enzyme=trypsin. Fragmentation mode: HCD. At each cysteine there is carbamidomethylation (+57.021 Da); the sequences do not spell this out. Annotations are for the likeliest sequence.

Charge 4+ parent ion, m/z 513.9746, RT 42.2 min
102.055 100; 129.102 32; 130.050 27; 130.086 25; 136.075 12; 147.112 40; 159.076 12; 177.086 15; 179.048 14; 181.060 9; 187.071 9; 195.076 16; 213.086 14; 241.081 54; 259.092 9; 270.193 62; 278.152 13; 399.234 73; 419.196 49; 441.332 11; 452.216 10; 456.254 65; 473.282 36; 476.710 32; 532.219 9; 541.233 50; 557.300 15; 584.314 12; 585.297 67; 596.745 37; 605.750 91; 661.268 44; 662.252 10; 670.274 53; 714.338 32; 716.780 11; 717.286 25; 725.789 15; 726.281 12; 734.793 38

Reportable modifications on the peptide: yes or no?
Yes, modified as follows: deamidation on Q5.

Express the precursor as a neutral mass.
2051.869 Da, from (m/z − 1.00728) × 4.

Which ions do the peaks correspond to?
147.11 y1
278.15 y2
452.22 y4
419.20 y7 2+
476.71 y8 2+
541.23 y9 2+
605.75 y10 2+
670.27 y11 2+
734.79 y12 2+
270.19 b2
399.23 b3
456.25 b4
585.30 b5
714.34 b6
129.10 y1-H2O
130.09 y1-NH3
596.75 y10-H2O 2+
661.27 y11-H2O 2+
725.79 y12-H2O 2+
726.28 y12-NH3 2+
557.30 a5
159.08 internal-EG-CO
187.07 internal-EG
241.08 internal-Q(deam)E-H2O
259.09 internal-Q(deam)E
102.06 Imm-E

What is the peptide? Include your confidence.
RLEGQ(deam)EEEEDNRDSSMK, very high